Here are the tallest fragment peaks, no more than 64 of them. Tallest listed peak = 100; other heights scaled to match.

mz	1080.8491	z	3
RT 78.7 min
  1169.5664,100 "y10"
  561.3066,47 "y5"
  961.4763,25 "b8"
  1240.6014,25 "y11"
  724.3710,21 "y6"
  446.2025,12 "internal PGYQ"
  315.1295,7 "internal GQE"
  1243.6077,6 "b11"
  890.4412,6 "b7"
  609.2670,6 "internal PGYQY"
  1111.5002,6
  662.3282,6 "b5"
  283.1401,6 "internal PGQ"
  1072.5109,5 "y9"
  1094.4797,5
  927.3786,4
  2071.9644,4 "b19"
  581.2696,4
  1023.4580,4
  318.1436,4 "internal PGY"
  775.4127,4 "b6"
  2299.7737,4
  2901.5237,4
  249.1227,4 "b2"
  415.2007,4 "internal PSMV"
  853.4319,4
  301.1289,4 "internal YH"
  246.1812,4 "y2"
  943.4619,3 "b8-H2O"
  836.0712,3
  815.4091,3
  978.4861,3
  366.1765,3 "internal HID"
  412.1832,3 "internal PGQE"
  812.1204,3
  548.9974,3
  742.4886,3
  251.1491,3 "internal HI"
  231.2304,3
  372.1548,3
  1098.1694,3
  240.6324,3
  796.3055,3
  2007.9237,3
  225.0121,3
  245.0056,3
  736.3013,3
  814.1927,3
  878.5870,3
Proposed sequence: FTIYHIDAPGQESNAENLAPGYQYPSMVK (probable)
Modified residues: none | Formula: C146H214N36O46S | Monoisotopic mass: 3239.5234 Da | Error: +0.6 ppm | Matched intensity: 78% | Bond coverage: 12 of 28 | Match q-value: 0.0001 | Residues whose order the peaks leave open: F1-T2, I3-H5, P9-Q11, E12-L18, G21-Q23, P25-M27, V28-K29

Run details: Enzyme: trypsin. Analysis was carried out on Q Exactive.